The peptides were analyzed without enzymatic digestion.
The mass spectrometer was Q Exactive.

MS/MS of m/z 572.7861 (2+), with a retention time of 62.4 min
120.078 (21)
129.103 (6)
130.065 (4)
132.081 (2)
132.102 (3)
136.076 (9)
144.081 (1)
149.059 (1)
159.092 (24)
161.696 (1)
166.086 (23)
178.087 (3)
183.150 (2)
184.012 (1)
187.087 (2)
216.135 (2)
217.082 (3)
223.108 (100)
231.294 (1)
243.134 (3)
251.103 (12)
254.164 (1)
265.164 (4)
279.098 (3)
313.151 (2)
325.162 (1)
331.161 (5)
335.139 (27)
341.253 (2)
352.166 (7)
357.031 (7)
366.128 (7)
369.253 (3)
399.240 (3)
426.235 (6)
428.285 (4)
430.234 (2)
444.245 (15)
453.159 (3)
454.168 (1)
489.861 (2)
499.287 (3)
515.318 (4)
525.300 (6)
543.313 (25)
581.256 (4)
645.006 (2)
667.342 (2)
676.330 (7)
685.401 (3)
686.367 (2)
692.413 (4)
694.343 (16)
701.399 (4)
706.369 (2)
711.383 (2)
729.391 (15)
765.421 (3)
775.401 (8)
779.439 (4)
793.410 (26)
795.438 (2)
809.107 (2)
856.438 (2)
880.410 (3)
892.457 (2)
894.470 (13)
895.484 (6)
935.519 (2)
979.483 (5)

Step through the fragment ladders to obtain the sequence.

Since the precursor at m/z 572.7861 has charge 2+, its neutral mass is 1143.558 Da.

y ions: C-terminus first, starting mass water plus a proton (19.018):
y1 166.086: +147.068 = F
y2 352.166: +186.080 = W
y 692.413: +340.247 = an unread stretch
y 779.439: +87.026 = S
y 894.470: +115.031 = D
Interval from the last y ion to the full peptide (MH+): 250.09 = a gap that may be C + F, or S + Y (this step gives no order)

b series | from N-terminus | start H+ (1.007):
b2 251.103: +250.096 = a gap that may be C + F, or S + Y (this step gives no order)
b3 366.128: +115.025 = D
b4 453.159: +87.031 = S
b5 581.256: +128.097 = K
b6 694.343: +113.087 = L/I
b7 793.410: +99.067 = V
b8 979.483: +186.073 = W
Interval from the last b ion to the full peptide (MH+ less H2O): 147.07 = F

These singly charged ions give only part of the sequence: (250.096 Da)DSKLVWF. L = Leu or Ile.

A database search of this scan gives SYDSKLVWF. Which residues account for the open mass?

SY weighs 250.095, for the gap of 250.096.
Its calculated mass is 1143.560 Da, and the precursor gives 1143.558.

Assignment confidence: 0.99
Marked peaks:
120.078 F immonium
136.076 Y immonium
159.092 W immonium
166.086 y1
216.135 internal SK
223.108 a2
251.103 b2
279.098 internal YD
313.151 internal DSK-H2O
331.161 internal DSK
341.253 internal KLV
352.166 y2
366.128 b3
399.240 internal LVW
428.285 internal SKLV
444.245 internal DSKL
453.159 b4
581.256 b5
676.330 b6-H2O
692.413 y5
694.343 b6
775.401 b7-H2O
779.439 y6
793.410 b7
894.470 y7
979.483 b8